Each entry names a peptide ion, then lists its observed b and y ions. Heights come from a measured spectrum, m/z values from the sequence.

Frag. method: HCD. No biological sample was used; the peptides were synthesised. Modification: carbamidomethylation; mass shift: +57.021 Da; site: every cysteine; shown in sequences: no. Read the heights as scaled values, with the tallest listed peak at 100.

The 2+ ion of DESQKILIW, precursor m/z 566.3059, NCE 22
205.097 | 93.0 <y1>
245.077 | 21.0 <b2>
318.181 | 34.0 <y2>
332.109 | 3.0 <b3>
407.719 | 6.0 <b7(2+)>
431.265 | 2.0 <y3>
444.271 | 6.0 <y7(2+)>
460.167 | 3.0 <b4>
464.261 | 6.0 <b8(2+)>
588.262 | 2.0 <b5>
672.444 | 7.0 <y5>
701.346 | 11.0 <b6>
800.503 | 4.0 <y6>
814.430 | 52.0 <b7>
887.535 | 22.0 <y7>
927.515 | 100.0 <b8>

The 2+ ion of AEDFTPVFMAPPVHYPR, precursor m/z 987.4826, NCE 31
175.119 | 3.0 <y1>
201.087 | 8.0 <b2>
272.172 | 12.0 <y2>
316.114 | 28.0 <b3>
435.235 | 6.0 <y3>
463.182 | 5.0 <b4>
468.756 | 1.0 <y8(2+)>
564.230 | 10.0 <b5>
572.294 | 8.0 <y4>
607.811 | 4.0 <y10(2+)>
661.283 | 2.0 <b6>
705.871 | 10.0 <y12(2+)>
756.395 | 2.0 <y13(2+)>
760.351 | 3.0 <b7>
768.415 | 8.0 <y6>
865.468 | 100.0 <y7>
907.420 | 1.0 <b8>
936.505 | 37.0 <y8>
1067.546 | 30.0 <y9>
1109.497 | 1.0 <b10>
1214.614 | 33.0 <y10>
1313.682 | 6.0 <y11>
1410.735 | 74.0 <y12>
1511.783 | 5.0 <y13>

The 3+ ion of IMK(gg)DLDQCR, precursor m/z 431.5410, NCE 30
175.119 | 24.0 <y1>
232.108 | 3.0 <y3(2+)>
245.132 | 12.0 <b2>
301.652 | 2.0 <b4(2+)>
335.150 | 43.0 <y2>
463.208 | 99.0 <y3>
524.746 | 35.0 <y7(2+)>
578.235 | 100.0 <y4>
590.266 | 19.0 <y8(2+)>
602.297 | 10.0 <b4>
691.319 | 47.0 <y5>
715.381 | 3.0 <b5>
806.346 | 96.0 <y6>
1048.484 | 6.0 <y7>

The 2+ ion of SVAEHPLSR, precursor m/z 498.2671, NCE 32
175.119 | 7.0 <y1>
187.108 | 32.0 <b2>
236.648 | 2.0 <y4(2+)>
258.145 | 13.0 <b3>
262.151 | 4.0 <y2>
305.177 | 23.0 <y5(2+)>
369.698 | 3.0 <y6(2+)>
375.235 | 4.0 <y3>
387.187 | 3.0 <b4>
405.217 | 24.0 <y7(2+)>
454.751 | 6.0 <y8(2+)>
472.288 | 100.0 <y4>
524.246 | 8.0 <b5>
609.347 | 44.0 <y5>
738.389 | 19.0 <y6>
809.426 | 58.0 <y7>

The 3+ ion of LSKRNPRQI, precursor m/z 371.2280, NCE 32
392.233 | 3.0 <y6(2+)>
426.762 | 1.0 <b7(2+)>
456.280 | 14.0 <y7(2+)>
490.791 | 5.0 <b8(2+)>
499.796 | 100.0 <y8(2+)>
513.314 | 8.0 <y4>
627.357 | 6.0 <y5>